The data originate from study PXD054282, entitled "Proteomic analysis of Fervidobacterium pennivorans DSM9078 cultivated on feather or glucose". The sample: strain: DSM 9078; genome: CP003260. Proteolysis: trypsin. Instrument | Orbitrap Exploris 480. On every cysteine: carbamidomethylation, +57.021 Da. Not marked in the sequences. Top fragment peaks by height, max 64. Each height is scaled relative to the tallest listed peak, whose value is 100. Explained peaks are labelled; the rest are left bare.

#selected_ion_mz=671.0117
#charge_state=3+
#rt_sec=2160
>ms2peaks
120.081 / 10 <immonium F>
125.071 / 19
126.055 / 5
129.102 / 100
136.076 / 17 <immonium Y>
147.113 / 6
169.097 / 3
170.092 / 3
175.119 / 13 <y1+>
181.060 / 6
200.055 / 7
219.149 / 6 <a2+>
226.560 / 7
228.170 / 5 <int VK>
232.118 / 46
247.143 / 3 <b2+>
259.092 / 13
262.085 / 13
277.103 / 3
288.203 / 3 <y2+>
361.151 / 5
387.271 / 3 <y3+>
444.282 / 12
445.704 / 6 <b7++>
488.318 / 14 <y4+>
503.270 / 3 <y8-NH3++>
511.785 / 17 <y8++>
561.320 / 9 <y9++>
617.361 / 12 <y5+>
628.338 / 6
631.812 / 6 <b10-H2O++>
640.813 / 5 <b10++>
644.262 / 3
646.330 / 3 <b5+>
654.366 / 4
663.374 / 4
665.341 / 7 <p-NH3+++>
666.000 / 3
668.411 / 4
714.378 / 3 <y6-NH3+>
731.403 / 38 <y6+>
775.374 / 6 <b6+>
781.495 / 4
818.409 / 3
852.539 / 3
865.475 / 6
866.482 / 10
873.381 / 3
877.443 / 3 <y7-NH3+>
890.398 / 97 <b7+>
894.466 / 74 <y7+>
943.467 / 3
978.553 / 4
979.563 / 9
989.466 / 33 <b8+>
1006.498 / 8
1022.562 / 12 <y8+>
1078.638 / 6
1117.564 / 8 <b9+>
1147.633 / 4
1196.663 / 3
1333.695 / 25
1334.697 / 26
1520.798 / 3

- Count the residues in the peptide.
  Length: 16 residues.

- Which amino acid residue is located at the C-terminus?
  That is arginine (R).

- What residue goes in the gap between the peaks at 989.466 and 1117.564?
  The gap amounts to 128.098; the matching residue is lysine (K) at residue mass 128.095.

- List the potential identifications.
  FVRENEDVKYNETVLR
Conf.: 0.99

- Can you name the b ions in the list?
  b2, b5, b6, b7, b8, b9 and b10.

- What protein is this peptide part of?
  mannose-1-phosphate guanylyltransferase (Ferpe_0149, H9U9V9), residues 162 to 177.

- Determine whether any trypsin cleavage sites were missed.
  n = 2; after R3 and K9.

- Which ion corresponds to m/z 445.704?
  The ion at m/z 445.704 is b7++, corresponding to the first 7 residues (FVRENED), charge 2+.